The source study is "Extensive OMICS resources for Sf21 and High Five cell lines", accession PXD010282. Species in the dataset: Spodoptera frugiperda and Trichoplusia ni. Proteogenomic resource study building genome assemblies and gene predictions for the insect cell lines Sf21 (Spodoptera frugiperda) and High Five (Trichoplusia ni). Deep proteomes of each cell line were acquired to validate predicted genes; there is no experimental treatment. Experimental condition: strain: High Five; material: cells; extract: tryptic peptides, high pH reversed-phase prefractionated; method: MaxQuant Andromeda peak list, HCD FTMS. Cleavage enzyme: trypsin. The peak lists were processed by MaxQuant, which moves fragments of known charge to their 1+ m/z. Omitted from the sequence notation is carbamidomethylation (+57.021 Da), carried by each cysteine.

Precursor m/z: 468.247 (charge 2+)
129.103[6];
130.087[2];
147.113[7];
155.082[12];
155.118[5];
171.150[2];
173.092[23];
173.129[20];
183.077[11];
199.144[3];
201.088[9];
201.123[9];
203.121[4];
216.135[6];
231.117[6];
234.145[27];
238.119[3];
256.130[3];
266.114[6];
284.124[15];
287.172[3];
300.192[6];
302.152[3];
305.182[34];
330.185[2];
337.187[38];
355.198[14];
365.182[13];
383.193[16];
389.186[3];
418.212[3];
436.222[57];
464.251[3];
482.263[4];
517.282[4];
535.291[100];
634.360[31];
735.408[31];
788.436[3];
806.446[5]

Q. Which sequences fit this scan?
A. EATVVMASK
How sure: 0.99

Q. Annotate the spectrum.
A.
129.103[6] y1-H2O;
130.087[2] y1-NH3;
147.113[7] y1;
155.082[12] ?;
155.118[5] ?;
171.150[2] internal VV-CO;
173.092[23] a2;
173.129[20] internal TV-CO;
183.077[11] b2-H2O;
199.144[3] internal VV;
201.088[9] b2;
201.123[9] internal TV;
203.121[4] internal VM-CO;
216.135[6] y2-H2O;
231.117[6] internal VM;
234.145[27] y2;
238.119[3] ?;
256.130[3] ?;
266.114[6] ?;
284.124[15] b3-H2O;
287.172[3] y3-H2O;
300.192[6] internal TVV;
302.152[3] internal VMA;
305.182[34] y3;
330.185[2] internal VVM;
337.187[38] ?;
355.198[14] ?;
365.182[13] ?;
383.193[16] b4-H2O;
389.186[3] internal VMAS;
418.212[3] y4-H2O;
436.222[57] y4;
464.251[3] ?;
482.263[4] b5-H2O;
517.282[4] y5-H2O;
535.291[100] y5;
634.360[31] y6;
735.408[31] y7;
788.436[3] y8-H2O;
806.446[5] y8

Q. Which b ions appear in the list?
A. b2.

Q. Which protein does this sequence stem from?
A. Uridine 5'-monophosphate synthase (LOC113492106, A0A7E5VAA5, Trichoplusia ni), residues 373 to 381.

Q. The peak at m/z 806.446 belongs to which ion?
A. That's y8 at m/z 806.446, in other words the last 8 residues (ATVVMASK), charge 1+.

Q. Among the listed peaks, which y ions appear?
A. y1, y2, y3, y4, y5, y6, y7 and y8.